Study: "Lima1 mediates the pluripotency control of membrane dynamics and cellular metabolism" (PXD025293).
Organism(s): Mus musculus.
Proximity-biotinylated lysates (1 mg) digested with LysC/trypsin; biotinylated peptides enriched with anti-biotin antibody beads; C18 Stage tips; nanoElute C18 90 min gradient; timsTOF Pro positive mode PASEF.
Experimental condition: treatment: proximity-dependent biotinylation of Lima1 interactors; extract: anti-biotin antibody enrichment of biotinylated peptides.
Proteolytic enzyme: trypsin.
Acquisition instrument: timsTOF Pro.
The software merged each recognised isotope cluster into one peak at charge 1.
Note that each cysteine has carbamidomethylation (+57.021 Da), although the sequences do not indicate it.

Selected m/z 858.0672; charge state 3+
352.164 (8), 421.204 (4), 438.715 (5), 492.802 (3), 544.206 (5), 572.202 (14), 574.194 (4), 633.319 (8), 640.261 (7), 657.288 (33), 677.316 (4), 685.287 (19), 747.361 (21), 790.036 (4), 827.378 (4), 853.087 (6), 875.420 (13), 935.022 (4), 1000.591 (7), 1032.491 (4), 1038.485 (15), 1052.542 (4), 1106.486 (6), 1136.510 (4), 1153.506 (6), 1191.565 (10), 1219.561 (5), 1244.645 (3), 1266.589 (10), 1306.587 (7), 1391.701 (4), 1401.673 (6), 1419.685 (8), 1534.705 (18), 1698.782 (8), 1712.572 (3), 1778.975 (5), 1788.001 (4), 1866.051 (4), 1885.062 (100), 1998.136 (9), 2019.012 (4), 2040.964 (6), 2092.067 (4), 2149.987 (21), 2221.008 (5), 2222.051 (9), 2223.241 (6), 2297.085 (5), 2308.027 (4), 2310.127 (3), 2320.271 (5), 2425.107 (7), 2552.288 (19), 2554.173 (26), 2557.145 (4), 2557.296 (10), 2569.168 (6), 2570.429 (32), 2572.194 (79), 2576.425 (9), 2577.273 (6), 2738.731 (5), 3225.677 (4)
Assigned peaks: {"b3": 352.16, "y5": 633.32, "y11(2+)": 677.32, "y6": 747.36, "y19(3+)": 790.04, "y7": 875.42, "y8": 1038.49, "b9": 1106.49, "y9": 1153.51, "a10": 1191.57, "b10": 1219.56, "y10": 1266.59, "b11": 1306.59, "b12-H2O": 1401.67, "b12": 1419.69, "b13": 1534.71, "y17": 2149.99, "y18": 2221.01, "y20": 2425.11, "precursor": 2572.19}
Call: FGFASSWHWISLDYQNTEEVR
Estimated probability: 99%
Mods: none
Mass error: -0.8 ppm
Explained intensity: 38%
Backbone bonds with an ion: 12 of 20
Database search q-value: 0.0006
Protein match: Kinetochore-associated protein 1 (Kntc1, Q8C3Y4)
Protein positions: 663-683
Taxon: Mus musculus
Observed mass: 2571.180 Da
Stretches of unproven order: S5-W9, T17-R21